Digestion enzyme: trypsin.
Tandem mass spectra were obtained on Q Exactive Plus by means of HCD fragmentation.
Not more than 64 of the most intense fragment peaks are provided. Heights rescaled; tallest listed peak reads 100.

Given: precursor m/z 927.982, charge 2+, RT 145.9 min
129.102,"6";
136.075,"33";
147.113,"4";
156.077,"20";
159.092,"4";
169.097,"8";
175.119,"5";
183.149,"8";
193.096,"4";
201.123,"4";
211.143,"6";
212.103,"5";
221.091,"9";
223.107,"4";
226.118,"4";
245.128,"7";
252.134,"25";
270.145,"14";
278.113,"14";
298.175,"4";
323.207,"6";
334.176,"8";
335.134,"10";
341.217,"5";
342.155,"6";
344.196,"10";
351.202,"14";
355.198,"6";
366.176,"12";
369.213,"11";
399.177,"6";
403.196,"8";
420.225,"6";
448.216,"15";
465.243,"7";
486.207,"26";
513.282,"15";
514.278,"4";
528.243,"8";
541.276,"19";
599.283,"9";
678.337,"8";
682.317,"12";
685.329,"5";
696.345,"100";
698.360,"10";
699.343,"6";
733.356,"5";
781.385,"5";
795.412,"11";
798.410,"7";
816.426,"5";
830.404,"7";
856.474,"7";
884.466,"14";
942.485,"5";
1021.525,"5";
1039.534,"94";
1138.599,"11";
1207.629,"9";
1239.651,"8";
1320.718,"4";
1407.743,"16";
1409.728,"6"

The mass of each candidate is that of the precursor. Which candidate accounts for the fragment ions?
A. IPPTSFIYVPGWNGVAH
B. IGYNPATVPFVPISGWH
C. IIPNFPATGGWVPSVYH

B, which is IGYNPATVPFVPISGWH.

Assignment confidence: confident, 99%
Fragment assignments:
696.345	y6
1039.534	y9
136.075	imm. Y
486.207	y4
252.134	internal PAT-H2O
156.077	y1
541.276	internal PISGW
1407.743	y13
448.216	b4
270.145	internal PAT
278.113	internal YN
795.412	y7
369.213	internal PATV
1138.599	y10
335.134	internal GYN
344.196	internal VPF
221.091	internal GY
1239.651	y11
334.176	b3
528.243	b5-NH3
678.337	y6-H2O
183.149	internal PI-CO
169.097	internal PA
245.128	internal PF
798.410	b8-H2O
699.343	b7-H2O
399.177	y3
211.143	internal PI
355.198	internal PISG
342.155	y2
420.225	a4
1021.525	y9-H2O
816.426	b8
942.485	y8
212.103	internal NP
193.096	internal GY-CO
298.175	internal TVP
159.092	imm. W
201.123	internal TV